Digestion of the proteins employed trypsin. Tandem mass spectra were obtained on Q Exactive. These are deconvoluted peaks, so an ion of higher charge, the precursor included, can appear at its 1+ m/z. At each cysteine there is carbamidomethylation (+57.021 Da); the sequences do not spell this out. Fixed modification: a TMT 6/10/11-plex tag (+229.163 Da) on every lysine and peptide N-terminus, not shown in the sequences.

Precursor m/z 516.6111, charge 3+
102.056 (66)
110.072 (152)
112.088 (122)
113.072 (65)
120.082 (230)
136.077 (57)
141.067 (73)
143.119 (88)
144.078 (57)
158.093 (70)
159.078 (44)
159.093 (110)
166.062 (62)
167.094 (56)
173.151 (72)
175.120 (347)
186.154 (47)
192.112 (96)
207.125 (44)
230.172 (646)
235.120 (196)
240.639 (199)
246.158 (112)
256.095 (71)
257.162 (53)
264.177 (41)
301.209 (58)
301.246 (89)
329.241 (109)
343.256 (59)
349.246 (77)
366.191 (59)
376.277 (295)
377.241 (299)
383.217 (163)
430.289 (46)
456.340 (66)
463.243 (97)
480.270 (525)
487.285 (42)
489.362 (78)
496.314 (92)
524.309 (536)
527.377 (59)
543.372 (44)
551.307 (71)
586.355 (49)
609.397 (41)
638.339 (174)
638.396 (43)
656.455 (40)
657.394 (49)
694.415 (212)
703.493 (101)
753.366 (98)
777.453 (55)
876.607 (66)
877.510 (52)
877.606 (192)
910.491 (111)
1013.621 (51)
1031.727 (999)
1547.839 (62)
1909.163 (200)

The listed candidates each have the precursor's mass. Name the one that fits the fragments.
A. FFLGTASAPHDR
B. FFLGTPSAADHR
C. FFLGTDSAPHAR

Choice C (FFLGTDSAPHAR).

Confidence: 99%
Labelled peaks: Imm-H = 110.07 | Imm-R-NH3 = 112.09 | Imm-F = 120.08 | int GT-H2O = 141.07 | y1-NH3 = 158.09 | int GT = 159.08 | y1 = 175.12 | y3 2+ = 192.11 | int PH-CO = 207.13 | tag ion = 230.17 | int PH = 235.12 | y4 2+ = 240.64 | y2 = 246.16 | a1 = 349.25 | y3-NH3 = 366.19 | b1 = 377.24 | y3 = 383.22 | y4-NH3 = 463.24 | y4 = 480.27 | a2 = 496.31 | b2 = 524.31 | y5 = 551.31 | a3 = 609.40 | y6 = 638.34 | b4 = 694.42 | y7 = 753.37 | b5-H2O = 777.45 | b6 = 910.49